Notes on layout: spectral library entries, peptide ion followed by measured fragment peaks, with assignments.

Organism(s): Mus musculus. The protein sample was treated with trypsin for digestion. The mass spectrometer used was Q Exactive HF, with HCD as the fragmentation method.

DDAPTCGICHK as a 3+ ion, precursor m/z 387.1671
- (101.0713;165)
- (110.0716;842) Imm-H
- (112.0876;107)
- (120.0814;269)
- (124.0396;204)
- (129.1024;602) y1-H2O+
- (130.0864;425) y1-NH3+
- (136.0757;798)
- (141.1030;221)
- (143.0451;113)
- (143.1182;184)
- (147.1130;531) y1+
- (155.0824;139)
- (156.0775;302)
- (159.0769;250)
- (159.0922;230)
- (167.0815;142)
- (171.1127;468)
- (173.1289;122)
- (175.1200;205)
- (185.0558;927)
- (187.1454;125)
- (199.1081;261)
- (203.0659;611) a2+
- (205.0650;314)
- (217.3846;196)
- (217.4110;889)
- (223.1084;105)
- (226.1564;190)
- (231.0613;1000) b2+
- (241.0745;184)
- (244.1654;590)
- (247.1082;156)
- (266.1621;140) y2-H2O+
- (284.1717;264) y2+
- (288.2041;221)
- (301.3385;249)
- (302.0974;108) b3+
- (305.1768;107)
- (310.9527;202)
- (343.2090;181)
- (397.7210;120)
- (412.5492;196)
- (419.2335;259)
- (420.6984;185) y8-H2O++
- (429.7019;640) y8++
- (443.2802;103)
- (456.2408;112)
- (466.9081;191)
- (471.7608;136)
- (472.7881;110)
- (480.7657;134)
- (513.8003;175)
- (514.1935;105)
- (557.2871;311) y5+
- (602.3661;110)
- (633.2465;110)
- (659.3870;301)
- (660.2932;488) y6+
- (743.3271;108) y7-H2O+
- (761.3467;652) y7+
- (762.3402;190)
- (771.3300;122)
- (858.3950;106) y8+
Probability: 0.99

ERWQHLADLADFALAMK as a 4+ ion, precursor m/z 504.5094
- (104.0531;70) Imm-M
- (110.0715;81) Imm-H
- (120.0808;820) Imm-F
- (123.3198;40)
- (129.1022;163) y1-H2O+
- (130.0862;92) y1-NH3+
- (136.0760;68)
- (147.1129;221) y1+
- (149.0449;42)
- (157.1342;71) LA-CO internal
- (167.0549;72)
- (185.1301;70) LA internal
- (235.1078;84)
- (256.1656;85) ALA internal
- (276.1537;70)
- (278.1531;198) y2+
- (299.0601;188)
- (300.1565;66) LAD internal
- (301.0610;94)
- (301.2981;90)
- (301.3408;320)
- (305.0864;49)
- (332.1996;47) FAL internal
- (334.1369;65) ADF internal
- (346.1752;45) b8+++
- (349.1888;260) y3+
- (354.7416;126)
- (355.1811;88)
- (369.1783;124) b5++
- (407.2616;43)
- (407.4831;46)
- (417.0370;58)
- (425.7195;83) b6++
- (440.7624;47)
- (461.2398;149) b7++
- (462.2745;259) y4+
- (486.2557;155)
- (518.6690;32)
- (518.7512;1000) b8++
- (526.9757;42)
- (533.3092;249) y5+
- (561.2986;92)
- (575.2951;149) b9++
- (600.2877;85) b4+
- (610.8133;122) b10++
- (668.3243;503) b11++
- (680.3810;97) y6+
- (694.5408;41)
- (702.6062;98)
- (708.4747;93)
- (737.3477;100) b5+
- (767.3602;46)
- (1184.2214;40)
- (1375.2987;54)
Probability: 0.99